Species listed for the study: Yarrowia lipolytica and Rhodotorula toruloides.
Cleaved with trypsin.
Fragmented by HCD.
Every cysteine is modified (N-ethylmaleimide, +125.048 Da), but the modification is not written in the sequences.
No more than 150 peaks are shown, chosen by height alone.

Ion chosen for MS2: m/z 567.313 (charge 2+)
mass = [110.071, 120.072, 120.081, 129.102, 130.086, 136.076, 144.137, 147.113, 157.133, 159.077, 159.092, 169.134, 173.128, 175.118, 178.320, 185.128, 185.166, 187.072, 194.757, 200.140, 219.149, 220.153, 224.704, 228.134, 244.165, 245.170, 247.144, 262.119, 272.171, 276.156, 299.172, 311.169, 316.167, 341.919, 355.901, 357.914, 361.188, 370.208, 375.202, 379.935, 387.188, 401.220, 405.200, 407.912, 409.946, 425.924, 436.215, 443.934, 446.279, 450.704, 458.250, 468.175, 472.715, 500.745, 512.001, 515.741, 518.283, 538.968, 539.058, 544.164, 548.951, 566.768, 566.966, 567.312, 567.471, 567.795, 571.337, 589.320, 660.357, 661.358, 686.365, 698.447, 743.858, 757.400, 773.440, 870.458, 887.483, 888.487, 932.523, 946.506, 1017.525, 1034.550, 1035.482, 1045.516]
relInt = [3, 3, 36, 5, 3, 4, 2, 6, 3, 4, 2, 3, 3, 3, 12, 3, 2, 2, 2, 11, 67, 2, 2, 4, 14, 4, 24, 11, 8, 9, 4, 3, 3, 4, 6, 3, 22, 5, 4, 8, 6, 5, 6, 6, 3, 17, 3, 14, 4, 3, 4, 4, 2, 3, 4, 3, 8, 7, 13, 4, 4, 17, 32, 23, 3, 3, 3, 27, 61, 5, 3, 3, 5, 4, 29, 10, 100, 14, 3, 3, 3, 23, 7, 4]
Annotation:
- y1, 147.113
- y2, 276.156
- y3, 405.200
- y4, 518.283
- y5, 589.320
- y6, 660.357
- y7, 773.440
- y8, 887.483
- y9, 1034.550
- b2, 247.144
- b3, 361.188
- y1-H2O, 129.102
- y1-NH3, 130.086
- y3-H2O, 387.188
- y8-NH3, 870.458
- y9-NH3, 1017.525
- a2, 219.149
- precursor 2+, 567.312
- LA-CO internal, 157.133
- LA internal, 185.128
- NL-CO internal, 200.140
- NL internal, 228.134
- FN internal, 262.119
- NLA internal, 299.172
- NLAA internal, 370.208
- FNL internal, 375.202
- F immonium, 120.081
- a2 isotope, 220.153
- y6 isotope, 661.358
- y8 isotope, 888.487
Assignment: VFNLAALEEK
How sure: 99%
Molecular formula: C52H84N12O16 | Monoisotopic mass: 1132.6128 Da | Intensity explained: 64% | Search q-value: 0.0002 | Order not shown by the fragments: none